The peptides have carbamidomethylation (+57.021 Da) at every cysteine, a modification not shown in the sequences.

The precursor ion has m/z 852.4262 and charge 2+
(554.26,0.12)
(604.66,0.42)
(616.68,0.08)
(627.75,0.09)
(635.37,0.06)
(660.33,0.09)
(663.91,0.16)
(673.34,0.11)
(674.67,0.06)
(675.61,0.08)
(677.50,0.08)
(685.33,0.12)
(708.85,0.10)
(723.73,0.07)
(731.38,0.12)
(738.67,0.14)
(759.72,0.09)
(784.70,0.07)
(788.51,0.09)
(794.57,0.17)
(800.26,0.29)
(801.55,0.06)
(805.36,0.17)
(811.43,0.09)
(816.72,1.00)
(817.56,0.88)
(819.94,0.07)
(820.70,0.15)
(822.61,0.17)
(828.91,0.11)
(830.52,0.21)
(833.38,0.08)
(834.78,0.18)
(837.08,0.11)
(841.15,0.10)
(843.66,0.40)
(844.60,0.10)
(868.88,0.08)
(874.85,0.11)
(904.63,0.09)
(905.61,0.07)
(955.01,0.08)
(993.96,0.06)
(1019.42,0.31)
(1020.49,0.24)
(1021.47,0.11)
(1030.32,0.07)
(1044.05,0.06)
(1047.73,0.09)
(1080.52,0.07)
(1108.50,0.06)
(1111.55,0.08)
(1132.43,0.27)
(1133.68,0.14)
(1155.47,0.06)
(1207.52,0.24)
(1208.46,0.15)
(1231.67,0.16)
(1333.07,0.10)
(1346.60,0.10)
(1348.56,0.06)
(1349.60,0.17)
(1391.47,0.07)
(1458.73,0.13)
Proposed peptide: NAGETVIDVQQSTDVK (99%)
Modified residues: none
Chemical formula: C70H118N20O29
Explained intensity: 27%
Bonds covered: 9 of 15
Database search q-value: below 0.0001
Observed mass: 1702.838 Da
Stretches of unproven order: N1-G3, E4-T5, S12-D14, V15-K16
Fragment assignments:
(554.26,0.12) (b6-H2O)
(604.66,0.42) (none)
(616.68,0.08) (none)
(627.75,0.09) (none)
(635.37,0.06) (none)
(660.33,0.09) (y6-NH3)
(663.91,0.16) (none)
(673.34,0.11) (none)
(674.67,0.06) (none)
(675.61,0.08) (none)
(677.50,0.08) (y6)
(685.33,0.12) (b7)
(708.85,0.10) (none)
(723.73,0.07) (none)
(731.38,0.12) (y13^2)
(738.67,0.14) (none)
(759.72,0.09) (none)
(784.70,0.07) (none)
(788.51,0.09) (none)
(794.57,0.17) (none)
(800.26,0.29) (b8)
(801.55,0.06) (none)
(805.36,0.17) (y7)
(811.43,0.09) (none)
(816.72,1.00) (none)
(817.56,0.88) (none)
(819.94,0.07) (none)
(820.70,0.15) (none)
(822.61,0.17) (none)
(828.91,0.11) (none)
(830.52,0.21) (none)
(833.38,0.08) (none)
(834.78,0.18) (none)
(837.08,0.11) (none)
(841.15,0.10) (none)
(843.66,0.40) (prec-H2O^2)
(844.60,0.10) (none)
(868.88,0.08) (none)
(874.85,0.11) (none)
(904.63,0.09) (y8)
(905.61,0.07) (none)
(955.01,0.08) (none)
(993.96,0.06) (none)
(1019.42,0.31) (y9)
(1020.49,0.24) (y9 iso1)
(1021.47,0.11) (none)
(1030.32,0.07) (none)
(1044.05,0.06) (none)
(1047.73,0.09) (none)
(1080.52,0.07) (none)
(1108.50,0.06) (none)
(1111.55,0.08) (none)
(1132.43,0.27) (y10)
(1133.68,0.14) (none)
(1155.47,0.06) (b11)
(1207.52,0.24) (none)
(1208.46,0.15) (none)
(1231.67,0.16) (y11)
(1333.07,0.10) (none)
(1346.60,0.10) (none)
(1348.56,0.06) (none)
(1349.60,0.17) (none)
(1391.47,0.07) (none)
(1458.73,0.13) (b14)

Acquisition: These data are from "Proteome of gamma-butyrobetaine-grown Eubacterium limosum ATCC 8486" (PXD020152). Sample species: Eubacterium limosum. Proteolysis: trypsin. Spectra were acquired on Orbitrap Fusion. Fragment masses are of low resolution, good to about 0.5 m/z.